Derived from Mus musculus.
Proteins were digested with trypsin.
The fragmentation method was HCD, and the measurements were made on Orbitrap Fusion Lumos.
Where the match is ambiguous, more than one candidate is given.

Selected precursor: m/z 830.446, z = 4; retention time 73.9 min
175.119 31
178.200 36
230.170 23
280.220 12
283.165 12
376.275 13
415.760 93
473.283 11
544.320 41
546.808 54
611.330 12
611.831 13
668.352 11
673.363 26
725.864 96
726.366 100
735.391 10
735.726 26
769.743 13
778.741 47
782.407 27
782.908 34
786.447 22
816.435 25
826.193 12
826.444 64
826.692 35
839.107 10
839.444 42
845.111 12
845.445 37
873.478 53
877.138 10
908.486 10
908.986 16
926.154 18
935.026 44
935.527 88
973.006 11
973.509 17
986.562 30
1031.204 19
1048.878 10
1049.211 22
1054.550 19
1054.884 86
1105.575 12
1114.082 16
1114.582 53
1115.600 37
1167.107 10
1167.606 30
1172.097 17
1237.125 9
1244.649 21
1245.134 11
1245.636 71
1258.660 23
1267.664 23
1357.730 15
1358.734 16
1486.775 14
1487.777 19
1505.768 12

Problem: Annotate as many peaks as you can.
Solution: 175.119 is y1, 473.283 is y4, 544.320 is y5, 673.363 is y6, 786.447 is y7, 873.478 is y8, 986.562 is y9, 1115.600 is y10, 1244.649 is y11, 1357.730 is y12, 1486.775 is y13, 935.026 is y16++, 1114.082 is y19++, 1245.134 is y21++, 415.760 is b3++, 546.808 is b5++, 611.330 is b6++, 668.352 is b7++, 725.864 is b8++, 782.407 is b9++, 735.391 is b14+++, 1167.107 is b15++, 845.111 is b17+++, 1487.777 is b21++, 1048.878 is b23+++, 1105.575 is y19-NH3++, 908.486 is b11-NH3++, 973.006 is b12-NH3++, 1258.660 is b17-NH3++, 826.193 is precursor-NH3++++, 230.170 is whole tag, 611.831 is b6++ iso1, 726.366 is b8++ iso1, 735.726 is b14+++ iso1, 782.908 is b9++ iso1, 908.986 is b11-NH3++ iso1, 935.527 is y16++ iso1, 973.509 is b12-NH3++ iso1, 1049.211 is b23+++ iso1, 1358.734 is y12 iso1

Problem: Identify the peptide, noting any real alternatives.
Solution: (tmt)-K(tmt)QDFDENDILRELEELSLEAQGIR
Conf.: firm, 99%
Lower-ranked matches: none in contention

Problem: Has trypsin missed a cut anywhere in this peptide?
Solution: Yes, 2; the enzyme did not cut after K1 and R11.